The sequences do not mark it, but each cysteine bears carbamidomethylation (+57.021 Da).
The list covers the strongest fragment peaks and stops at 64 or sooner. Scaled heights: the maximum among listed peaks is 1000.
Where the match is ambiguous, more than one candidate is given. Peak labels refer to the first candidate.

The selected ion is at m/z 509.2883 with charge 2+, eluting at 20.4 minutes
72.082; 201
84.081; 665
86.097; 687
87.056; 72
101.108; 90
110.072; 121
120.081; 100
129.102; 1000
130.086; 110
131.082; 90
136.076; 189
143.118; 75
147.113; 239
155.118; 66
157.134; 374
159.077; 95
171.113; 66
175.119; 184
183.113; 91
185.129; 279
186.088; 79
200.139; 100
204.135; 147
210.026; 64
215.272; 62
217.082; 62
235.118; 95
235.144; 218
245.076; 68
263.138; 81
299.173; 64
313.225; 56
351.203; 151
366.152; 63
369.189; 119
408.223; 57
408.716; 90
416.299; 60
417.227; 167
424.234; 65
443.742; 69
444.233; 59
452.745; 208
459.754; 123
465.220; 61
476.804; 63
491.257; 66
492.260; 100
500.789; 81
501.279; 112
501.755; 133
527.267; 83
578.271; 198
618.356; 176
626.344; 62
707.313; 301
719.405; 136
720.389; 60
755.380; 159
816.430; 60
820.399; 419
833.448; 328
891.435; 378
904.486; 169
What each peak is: {"y1": 147.113, "y3": 416.299, "y5": 618.356, "y6": 719.405, "y7": 833.448, "y7(2+)": 417.227, "y8": 904.486, "y8(2+)": 452.745, "b2": 185.129, "b3": 299.173, "y1-18": 129.102, "y1-17": 130.086, "y6-18(2+)": 351.203, "y7-18(2+)": 408.223, "y7-17(2+)": 408.716, "y8-18(2+)": 443.742, "y8-17(2+)": 444.233, "a2": 157.134, "imm K-17": 84.081, "imm L/I": 86.097, "imm N": 87.056, "imm K": 101.108}
Candidate sequences:
  IANTSDRLK	confident
Modifications: none
Molecular formula: C42H76N14O15
Calculated monoisotopic mass: 1016.5615 Da
Share of listed intensity explained: 51%
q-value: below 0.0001
Protein: K Homology domain-containing protein (Esi_0037_0044, D8LLL1)
Location: 456-464
Protein's organism: Ectocarpus siliculosus
Observed mass: 1016.562 Da
Stretches of unproven order: S5-D6, R7-L8
Probably co-isolated: KAIESMNAR/2 at m/z 510.27, with y1 175.119, b2 200.139, b3 313.225, y5 578.271, y6 707.313, y7 820.399, y8 891.435

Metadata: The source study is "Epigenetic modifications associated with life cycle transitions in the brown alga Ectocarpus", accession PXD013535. The analysed material came from Ectocarpus siliculosus. Experimental condition: strain: Ec32; material: histones from isolated nuclei; extract: acid-extracted histones, SDS-PAGE gel band, protease digest. Enzyme used for proteolysis: trypsin. Tandem mass spectra were obtained on Q Exactive HF-X by means of HCD fragmentation.